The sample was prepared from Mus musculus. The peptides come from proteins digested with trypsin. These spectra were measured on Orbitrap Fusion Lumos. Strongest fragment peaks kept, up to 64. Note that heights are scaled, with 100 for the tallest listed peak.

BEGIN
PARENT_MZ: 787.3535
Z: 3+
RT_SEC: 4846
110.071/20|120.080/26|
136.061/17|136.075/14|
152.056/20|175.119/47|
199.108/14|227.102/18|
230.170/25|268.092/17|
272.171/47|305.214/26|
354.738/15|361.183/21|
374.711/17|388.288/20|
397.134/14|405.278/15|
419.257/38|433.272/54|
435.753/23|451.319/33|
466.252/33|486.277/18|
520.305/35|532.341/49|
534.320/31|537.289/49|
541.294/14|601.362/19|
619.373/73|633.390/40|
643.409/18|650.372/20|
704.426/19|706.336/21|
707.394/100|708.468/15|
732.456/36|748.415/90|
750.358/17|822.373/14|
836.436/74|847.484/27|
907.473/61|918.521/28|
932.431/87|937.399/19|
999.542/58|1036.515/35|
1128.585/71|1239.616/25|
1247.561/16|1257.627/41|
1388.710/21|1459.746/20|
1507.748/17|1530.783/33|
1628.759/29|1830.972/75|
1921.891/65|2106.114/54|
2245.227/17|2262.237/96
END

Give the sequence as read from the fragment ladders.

Neutral mass 2359.039 Da (precursor m/z 787.3535, 3+).

The y-ion series, read from the C-terminus, with a start of 19.018 (water plus a proton):
y1 175.119: +156.101 = R
y2 272.171: +97.052 = P
y4 466.252: +194.081 = possibly G + H
y5 537.289: +71.037 = A
y6 650.372: +113.083 = L/I
y7 707.394: +57.022 = G
y8 836.436: +129.042 = E
y9 907.473: +71.037 = A
y10 1036.515: +129.042 = E
Taking the last y ion from MH+ leaves 1323.53 = an unread stretch

b ions, from the N-terminus, starting at a proton (1.007):
b1 419.257: +418.250 = N with the terminal +304.21
b2 532.341: +113.084 = L/I
b3 619.373: +87.032 = S
b4 732.456: +113.083 = L/I

Joining the ladders at b 732.456 and y 1036.515: 592.08 = an unread stretch

Partial sequence: [TMTpro]-NLSL<gap 592.08>EAEGLA<gap 194.081>PR. Read L as L or I.

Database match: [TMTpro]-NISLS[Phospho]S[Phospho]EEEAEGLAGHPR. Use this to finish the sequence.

592.08 Da is S[Phospho]S[Phospho]EE, whose residues add up to 592.082.
194.081 Da is GH, whose residues add up to 194.080.
Calculated mass 2359.042 Da; observed 2359.039 Da.

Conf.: confident
Peak labels: 707.394 y7 | 836.436 y8 | 619.373 b3 | 907.473 y9 | 532.341 b2 | 537.289 y5 | 272.171 y2 | 175.119 y1 | 419.257 b1 | 732.456 b4 | 1036.515 y10 | 466.252 y4 | 305.214 whole tag | 650.372 y6 | 110.071 immonium H | 601.362 b3-18